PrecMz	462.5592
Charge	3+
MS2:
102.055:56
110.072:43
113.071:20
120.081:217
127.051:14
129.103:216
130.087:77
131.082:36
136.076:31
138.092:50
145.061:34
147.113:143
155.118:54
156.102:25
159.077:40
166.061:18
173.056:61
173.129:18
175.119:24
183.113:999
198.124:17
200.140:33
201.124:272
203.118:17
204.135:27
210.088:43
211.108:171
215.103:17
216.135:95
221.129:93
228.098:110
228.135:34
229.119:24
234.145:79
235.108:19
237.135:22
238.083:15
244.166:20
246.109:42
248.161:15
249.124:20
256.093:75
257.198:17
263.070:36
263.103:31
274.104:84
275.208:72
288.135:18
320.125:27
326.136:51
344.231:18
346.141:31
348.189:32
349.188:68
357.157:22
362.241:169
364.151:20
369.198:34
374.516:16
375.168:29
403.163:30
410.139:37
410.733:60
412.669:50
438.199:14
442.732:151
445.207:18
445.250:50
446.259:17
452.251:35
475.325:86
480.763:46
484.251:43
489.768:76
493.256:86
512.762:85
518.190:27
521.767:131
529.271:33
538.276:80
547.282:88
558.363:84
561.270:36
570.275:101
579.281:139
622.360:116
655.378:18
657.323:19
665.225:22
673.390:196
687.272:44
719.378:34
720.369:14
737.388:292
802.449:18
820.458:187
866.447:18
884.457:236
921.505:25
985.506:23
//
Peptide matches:
#1 EVDGTFDM(+15.99)ISKK, probability 0.99
PTMs: oxidation on M8; Elemental formula: C59H96N14O22S; Calculated mass: 1384.6544 Da; Mass error: +1.0 ppm; Precursor neutral mass: 1384.656 Da
Fragment assignments: 147.113 y1; 275.208 y2; 362.241 y3; 475.325 y4; 622.360 y5; 737.388 y6; 369.198 y6(2+); 884.457 y7; 442.732 y7(2+); 985.506 y8; 493.256 y8(2+); 521.767 y9(2+); 579.281 y10(2+); 229.119 b2; 129.103 y1-H2O; 130.087 y1-NH3; 257.198 y2-H2O; 344.231 y3-H2O; 558.363 y5-CH4SO; 673.390 y6-CH4SO; 719.378 y6-H2O; 720.369 y6-NH3; 820.458 y7-CH4SO; 866.447 y7-H2O; 410.733 y7-CH4SO(2+); 921.505 y8-CH4SO; 484.251 y8-H2O(2+); 489.768 y9-CH4SO(2+); 512.762 y9-H2O(2+); 547.282 y10-CH4SO(2+); 570.275 y10-H2O(2+); 211.108 b2-H2O; 326.136 b3-H2O; 102.055 a1; 201.124 a2; 131.082 internal-GT-CO; 145.061 internal-DG-CO; 159.077 internal-GT; 173.056 internal-DG; 198.124 internal-SK-H2O; 215.103 internal-VD; 216.135 internal-SK; 221.129 internal-TF-CO; 235.108 internal-FD-CO; 249.124 internal-TF; 256.093 internal-DGT-H2O; 263.070 internal-DM(+15.99); 263.103 internal-FD; 274.104 internal-DGT; 346.141 internal-TFD-H2O; 364.151 internal-TFD; 410.139 internal-FDM(+15.99); 120.081 imm(F)

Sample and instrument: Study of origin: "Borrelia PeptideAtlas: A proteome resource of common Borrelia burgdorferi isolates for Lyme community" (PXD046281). Taxonomy: Borreliella burgdorferi. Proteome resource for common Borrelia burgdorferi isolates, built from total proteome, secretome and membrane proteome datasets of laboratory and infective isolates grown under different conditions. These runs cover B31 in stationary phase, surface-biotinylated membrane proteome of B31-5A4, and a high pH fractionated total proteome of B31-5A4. Conditions of this sample: run type: fraction series; strain: B31-5A4; extract: total proteome, high pH reversed-phase fractionation; fraction: fraction 9.